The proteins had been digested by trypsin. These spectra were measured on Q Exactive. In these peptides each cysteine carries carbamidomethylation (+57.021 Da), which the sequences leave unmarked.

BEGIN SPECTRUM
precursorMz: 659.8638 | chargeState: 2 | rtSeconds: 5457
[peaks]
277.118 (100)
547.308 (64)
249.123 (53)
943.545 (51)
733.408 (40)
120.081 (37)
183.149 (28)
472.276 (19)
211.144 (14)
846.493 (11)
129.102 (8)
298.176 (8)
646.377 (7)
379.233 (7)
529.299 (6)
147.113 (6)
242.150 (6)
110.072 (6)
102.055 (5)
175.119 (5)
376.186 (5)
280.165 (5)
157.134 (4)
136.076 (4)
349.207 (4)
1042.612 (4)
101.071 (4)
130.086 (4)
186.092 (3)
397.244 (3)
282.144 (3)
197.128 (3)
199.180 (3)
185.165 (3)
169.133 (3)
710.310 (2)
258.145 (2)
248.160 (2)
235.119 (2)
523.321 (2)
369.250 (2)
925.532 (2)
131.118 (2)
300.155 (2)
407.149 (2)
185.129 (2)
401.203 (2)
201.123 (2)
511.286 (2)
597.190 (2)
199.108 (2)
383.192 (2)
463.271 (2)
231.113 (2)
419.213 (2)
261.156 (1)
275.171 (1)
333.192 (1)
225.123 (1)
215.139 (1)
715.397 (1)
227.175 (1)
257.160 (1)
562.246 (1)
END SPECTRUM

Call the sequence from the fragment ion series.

The precursor has m/z 659.8638 and charge 2+, which gives a neutral mass of 1317.713 Da.

We read the y series from the C-terminus, starting from water plus a proton (19.018):
y1 147.113: +128.095 = K
y2 248.160: +101.047 = T
y3 349.207: +101.047 = T
y5 547.308: +198.101 = maybe P + T; order not shown
y6 646.377: +99.069 = V
y7 733.408: +87.031 = S
y8 846.493: +113.085 = L/I
y9 943.545: +97.052 = P
y10 1042.612: +99.067 = V
From the last y ion to the intact peptide (MH+): 276.11 = maybe E + F; order not shown

b series, read from the N-terminus, starting from a proton (1.007):
b2 277.118: +276.111 = maybe E + F; order not shown
b3 376.186: +99.068 = V

What the steps support is {276.111}VPLSV{198.101}TTK; they leave the rest open. Read L as L or I.

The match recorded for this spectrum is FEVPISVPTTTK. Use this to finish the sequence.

FE accounts for the 276.111 gap (calc. 276.111).
PT accounts for the 198.101 gap (calc. 198.100).
Its calculated mass is 1317.718 Da, and the precursor gives 1317.713.

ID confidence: secure
Annotated peaks: y1 147.113; y2 248.160; y3 349.207; y5 547.308; y6 646.377; y7 733.408; y8 846.493; y9 943.545; y9^2 472.276; y10 1042.612; b2 277.118; b3 376.186; y1-18 129.102; y1-17 130.086; y5-18 529.299; y7-18 715.397; y9-18 925.532; y9-18^2 463.271; a2 249.123; internal VP-28 169.133; internal PI-28 183.149; internal VP 197.128; internal PT 199.108; internal IS 201.123; internal PI 211.144; internal PIS-18 280.165; internal PTT-18 282.144; internal PIS 298.176; internal PTT 300.155; internal VPIS 397.244; internal PTTT 401.203; immonium E 102.055; immonium F 120.081